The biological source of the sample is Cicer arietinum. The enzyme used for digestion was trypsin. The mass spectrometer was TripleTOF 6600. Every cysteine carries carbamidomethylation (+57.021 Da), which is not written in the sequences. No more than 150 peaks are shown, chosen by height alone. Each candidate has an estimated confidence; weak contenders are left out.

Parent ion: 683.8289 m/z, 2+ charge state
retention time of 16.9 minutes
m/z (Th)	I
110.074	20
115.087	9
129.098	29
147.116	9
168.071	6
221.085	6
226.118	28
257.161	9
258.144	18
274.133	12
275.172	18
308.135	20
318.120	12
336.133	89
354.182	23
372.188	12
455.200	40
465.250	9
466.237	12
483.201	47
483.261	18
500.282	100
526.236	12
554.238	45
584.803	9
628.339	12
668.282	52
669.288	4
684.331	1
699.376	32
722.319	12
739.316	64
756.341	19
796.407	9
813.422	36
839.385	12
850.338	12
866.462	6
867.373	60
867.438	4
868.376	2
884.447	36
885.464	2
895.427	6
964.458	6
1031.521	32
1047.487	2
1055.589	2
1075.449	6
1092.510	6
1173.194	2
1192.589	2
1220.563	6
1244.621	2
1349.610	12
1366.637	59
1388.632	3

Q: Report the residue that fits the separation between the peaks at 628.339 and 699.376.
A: Peak-to-peak difference 71.037; matches alanine (A), residue mass 71.037.

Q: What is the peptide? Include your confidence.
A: (-17.03)-QSHFANAQPQQK
ID confidence: confident

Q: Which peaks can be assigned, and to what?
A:
275.172,y2
500.282,y4
628.339,y5
699.376,y6
813.422,y7
884.447,y8
1031.521,y9
584.803,y10++
336.133,b3
483.201,b4
554.238,b5
668.282,b6
739.316,b7
867.373,b8
1220.563,b11
257.161,y2-H2O
258.144,y2-NH3
483.261,y4-NH3
796.407,y7-NH3
867.438,y8-NH3
318.120,b3-H2O
850.338,b8-NH3
1075.449,b10-NH3
308.135,a3
839.385,a8
226.118,internal QP
110.074,immonium H
669.288,b6 13C
868.376,b8 13C

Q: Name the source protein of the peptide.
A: Vicilin-like (LOC101515515, A0A1S2XQR4), residues 426 to 437 (shared; other genes: 2).